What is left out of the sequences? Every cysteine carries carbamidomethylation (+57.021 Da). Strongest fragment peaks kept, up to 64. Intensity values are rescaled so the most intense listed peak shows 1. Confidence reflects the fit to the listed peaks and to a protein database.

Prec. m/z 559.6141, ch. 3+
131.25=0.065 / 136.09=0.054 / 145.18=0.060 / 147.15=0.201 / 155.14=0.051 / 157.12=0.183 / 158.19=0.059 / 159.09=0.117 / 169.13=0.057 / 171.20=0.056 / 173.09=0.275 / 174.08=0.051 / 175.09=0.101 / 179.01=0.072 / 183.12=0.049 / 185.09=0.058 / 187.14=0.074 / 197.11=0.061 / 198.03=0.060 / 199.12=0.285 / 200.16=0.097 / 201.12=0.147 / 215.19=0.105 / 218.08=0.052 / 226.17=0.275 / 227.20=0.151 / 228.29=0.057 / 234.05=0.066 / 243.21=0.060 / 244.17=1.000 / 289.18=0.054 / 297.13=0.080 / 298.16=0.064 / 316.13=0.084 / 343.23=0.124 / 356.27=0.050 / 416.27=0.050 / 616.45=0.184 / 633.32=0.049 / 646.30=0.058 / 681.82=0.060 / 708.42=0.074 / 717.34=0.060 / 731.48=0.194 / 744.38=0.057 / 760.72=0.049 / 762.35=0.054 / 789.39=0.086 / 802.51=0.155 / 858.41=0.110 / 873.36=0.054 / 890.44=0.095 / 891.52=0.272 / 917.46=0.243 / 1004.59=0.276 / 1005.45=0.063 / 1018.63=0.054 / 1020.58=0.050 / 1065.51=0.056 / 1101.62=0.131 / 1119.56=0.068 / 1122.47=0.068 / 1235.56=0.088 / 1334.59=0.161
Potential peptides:
* VGSANFGSSHNYIVPK: secure
Chemical formula: C75H113N21O23; Precursor mass error: -6.8 ppm; Explained intensity: 34%; Order taken from the database: V1-G2, S3-A4, S8-I13, V14-P15
Peaks accounted for:
| m/z | ion |
|---|---|
| 244.17 | y2+ or b3+ |
| 226.17 | b3-H2O+ or y2-H2O+ |
| 147.15 | y1+ |
| 157.12 | b2+ |
| 1334.59 | b13+ |
| 1101.62 | y10+ |
| 343.23 | y3+ |
| 215.19 | b5++ |
| 789.39 | y15++ or b9-H2O+ |
| 297.13 | b4-H2O+ |
| 681.82 | y12++ |
| 136.09 | imm Y |
| 633.32 | b7+ |

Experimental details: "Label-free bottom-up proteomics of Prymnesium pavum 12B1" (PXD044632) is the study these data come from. The sample is from Prymnesium parvum. Sample details: strain: 12B1; material: lyophilized cell pellet; extract: tryptic peptides (urea/SDS lysate). Proteolysis was carried out with trypsin. The instrument was Orbitrap Fusion, and the fragmentation method was HCD. Fragment tolerance: 0.5 m/z.